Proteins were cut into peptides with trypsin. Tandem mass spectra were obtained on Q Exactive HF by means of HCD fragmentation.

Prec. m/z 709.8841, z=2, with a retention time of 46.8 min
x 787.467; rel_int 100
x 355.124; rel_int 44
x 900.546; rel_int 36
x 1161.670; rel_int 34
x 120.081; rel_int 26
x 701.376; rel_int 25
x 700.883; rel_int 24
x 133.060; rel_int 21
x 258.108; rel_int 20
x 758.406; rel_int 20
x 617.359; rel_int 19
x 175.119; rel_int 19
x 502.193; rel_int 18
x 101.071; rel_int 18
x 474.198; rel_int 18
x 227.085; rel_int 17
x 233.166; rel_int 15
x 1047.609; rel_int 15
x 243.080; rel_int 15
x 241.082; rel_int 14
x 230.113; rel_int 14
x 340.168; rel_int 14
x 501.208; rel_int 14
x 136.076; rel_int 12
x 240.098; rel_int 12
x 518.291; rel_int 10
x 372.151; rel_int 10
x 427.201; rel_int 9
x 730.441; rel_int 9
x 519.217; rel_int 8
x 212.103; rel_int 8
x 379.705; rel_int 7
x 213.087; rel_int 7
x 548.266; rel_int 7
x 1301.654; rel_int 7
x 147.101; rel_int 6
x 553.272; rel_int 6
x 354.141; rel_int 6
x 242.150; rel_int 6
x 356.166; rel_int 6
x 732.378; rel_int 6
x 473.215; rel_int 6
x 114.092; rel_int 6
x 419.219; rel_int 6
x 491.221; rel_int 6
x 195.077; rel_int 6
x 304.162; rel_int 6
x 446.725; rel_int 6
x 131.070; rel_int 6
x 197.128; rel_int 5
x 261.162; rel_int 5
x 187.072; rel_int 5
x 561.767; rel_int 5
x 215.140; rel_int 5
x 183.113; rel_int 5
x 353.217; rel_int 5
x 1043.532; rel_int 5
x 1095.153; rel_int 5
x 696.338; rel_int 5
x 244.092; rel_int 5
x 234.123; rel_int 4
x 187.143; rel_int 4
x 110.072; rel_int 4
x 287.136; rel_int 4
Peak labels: 175.119 = y1, 304.162 = y2, 518.291 = y4, 617.359 = y5, 730.441 = y6, 787.467 = y7, 900.546 = y8, 1047.609 = y9, 1161.670 = y10, 258.108 = b2, 372.151 = b3, 519.217 = b4, 287.136 = y2-NH3, 240.098 = b2-H2O, 241.082 = b2-NH3, 354.141 = b3-H2O, 355.124 = b3-NH3, 501.208 = b4-H2O, 502.193 = b4-NH3, 101.071 = a1, 230.113 = a2, 491.221 = a4, 700.883 = precursor-H2O^2+, 701.376 = precursor-NH3^2+, 187.143 = internal-TI-CO, 197.128 = internal-TI-H2O, 215.140 = internal-TI, 244.092 = internal-EN, 120.081 = imm. F
Call: QENFIGIVTIER
Estimated probability: 99%
Formula: C63H103N17O20; Intensity explained: 65%; Cleavages seen: 9 of 11; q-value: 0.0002; Neutral mass: 1417.754 Da; Stretches of unproven order: Q1-E2, T9-I10